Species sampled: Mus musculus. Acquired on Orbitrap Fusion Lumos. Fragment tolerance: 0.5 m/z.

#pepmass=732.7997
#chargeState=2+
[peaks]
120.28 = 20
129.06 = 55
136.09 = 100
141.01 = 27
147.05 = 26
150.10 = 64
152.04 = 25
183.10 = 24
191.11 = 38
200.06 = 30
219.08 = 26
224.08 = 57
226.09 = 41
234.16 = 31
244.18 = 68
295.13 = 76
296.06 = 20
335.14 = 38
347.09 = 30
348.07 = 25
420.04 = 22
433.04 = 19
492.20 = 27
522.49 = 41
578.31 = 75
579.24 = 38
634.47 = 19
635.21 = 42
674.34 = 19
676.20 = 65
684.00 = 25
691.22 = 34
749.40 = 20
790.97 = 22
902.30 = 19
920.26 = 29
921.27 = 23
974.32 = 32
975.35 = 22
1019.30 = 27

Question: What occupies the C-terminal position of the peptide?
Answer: K, that is, lysine.

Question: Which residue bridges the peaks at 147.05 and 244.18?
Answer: Observed difference: 97.13. Matching residue: proline (P). Residue mass: 97.05.

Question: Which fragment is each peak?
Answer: 147.05: y1; 244.18: y2; 579.24: y5; 676.20: y6; 226.09: b3; 129.06: y1-H2O; 578.31: y6-H3PO4; 749.40: y8-H3PO4; 152.04: b2-NH3; 295.13: b4-H3PO4; 691.22: b9-H3PO4; 141.01: a2; 684.00: p-H3PO4²⁺

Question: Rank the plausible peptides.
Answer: {"APGS(+79.97)PGAGNPPGT(+79.97)PK": "99%"}

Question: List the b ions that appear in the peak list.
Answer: b3.

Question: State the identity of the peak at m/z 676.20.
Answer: For m/z 676.20, the assignment is y6: the last 6 residues (PPGTPK), charge 1+.

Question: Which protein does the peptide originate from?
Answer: Zinc finger protein 608 (Znf608, Q56A10), residues 623 to 637.

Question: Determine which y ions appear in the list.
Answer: y1, y2, y5 and y6.